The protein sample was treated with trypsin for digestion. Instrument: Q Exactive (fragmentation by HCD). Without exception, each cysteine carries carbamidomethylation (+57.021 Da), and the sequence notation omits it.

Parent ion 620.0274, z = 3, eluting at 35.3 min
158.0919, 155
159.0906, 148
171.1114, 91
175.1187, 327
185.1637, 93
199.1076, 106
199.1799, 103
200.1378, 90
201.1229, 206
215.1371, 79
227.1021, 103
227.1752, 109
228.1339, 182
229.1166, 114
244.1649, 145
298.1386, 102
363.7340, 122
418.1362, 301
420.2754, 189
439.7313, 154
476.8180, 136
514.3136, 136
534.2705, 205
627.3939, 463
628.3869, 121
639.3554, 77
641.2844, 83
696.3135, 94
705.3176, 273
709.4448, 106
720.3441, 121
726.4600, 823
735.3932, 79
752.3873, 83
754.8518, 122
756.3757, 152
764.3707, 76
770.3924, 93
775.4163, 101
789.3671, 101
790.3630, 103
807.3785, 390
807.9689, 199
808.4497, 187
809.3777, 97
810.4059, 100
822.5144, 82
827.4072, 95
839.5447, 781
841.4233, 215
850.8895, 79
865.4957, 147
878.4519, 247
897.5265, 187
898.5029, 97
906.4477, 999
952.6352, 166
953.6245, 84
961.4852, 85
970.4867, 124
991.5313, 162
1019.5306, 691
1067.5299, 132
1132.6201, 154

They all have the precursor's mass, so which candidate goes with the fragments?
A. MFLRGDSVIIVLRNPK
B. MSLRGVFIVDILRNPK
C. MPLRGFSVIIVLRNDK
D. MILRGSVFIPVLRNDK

A

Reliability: very strong
Ions assigned: 244.1649 y2, 514.3136 y4, 627.3939 y5, 726.4600 y6, 363.7340 y6^2+, 839.5447 y7, 420.2754 y7^2+, 952.6352 y8, 476.8180 y8^2+, 720.3441 b6, 807.3785 b7, 906.4477 b8, 1019.5306 b9, 1132.6201 b10, 807.9689 b14^2+, 822.5144 y7-NH3, 789.3671 b7-H2O, 878.4519 a8, 991.5313 a9, 199.1799 internal II-CO, 227.1752 internal II